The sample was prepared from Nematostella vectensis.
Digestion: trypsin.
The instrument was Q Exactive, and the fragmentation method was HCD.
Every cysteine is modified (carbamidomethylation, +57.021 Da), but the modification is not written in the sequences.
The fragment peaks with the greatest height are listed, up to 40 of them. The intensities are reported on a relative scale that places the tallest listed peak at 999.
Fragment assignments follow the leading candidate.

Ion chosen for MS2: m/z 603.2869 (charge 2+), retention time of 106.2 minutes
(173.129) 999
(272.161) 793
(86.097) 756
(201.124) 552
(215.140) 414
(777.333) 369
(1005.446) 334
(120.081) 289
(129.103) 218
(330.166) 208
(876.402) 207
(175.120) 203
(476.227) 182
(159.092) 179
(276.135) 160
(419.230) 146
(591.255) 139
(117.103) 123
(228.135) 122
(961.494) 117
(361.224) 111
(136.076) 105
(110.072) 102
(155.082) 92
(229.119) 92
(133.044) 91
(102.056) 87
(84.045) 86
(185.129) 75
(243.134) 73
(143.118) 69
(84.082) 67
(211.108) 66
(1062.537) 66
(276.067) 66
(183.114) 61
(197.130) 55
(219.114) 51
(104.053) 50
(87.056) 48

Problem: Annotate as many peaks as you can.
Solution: y1 175.120 | y3 476.227 | y4 591.255 | y5 777.333 | y6 876.402 | y7 1005.446 | b2 201.124 | b3 330.166 | b2-H2O 183.114 | a2 173.129 | internal-EV-H2O 211.108 | internal-IE-CO 215.140 | internal-EV 229.119 | internal-IE 243.134 | Imm-E-H2O 84.045 | Imm-L/I 86.097 | Imm-E 102.056 | Imm-W 159.092

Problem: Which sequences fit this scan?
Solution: SIEVWDWDR [0.99]

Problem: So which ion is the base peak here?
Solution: The ion a2 gives the peak at m/z 173.129; it corresponds to the first 2 residues (SI), charge 1+, minus CO.

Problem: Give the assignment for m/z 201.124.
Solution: m/z 201.124 is labelled b2, which refers to the first 2 residues (SI), charge 1+.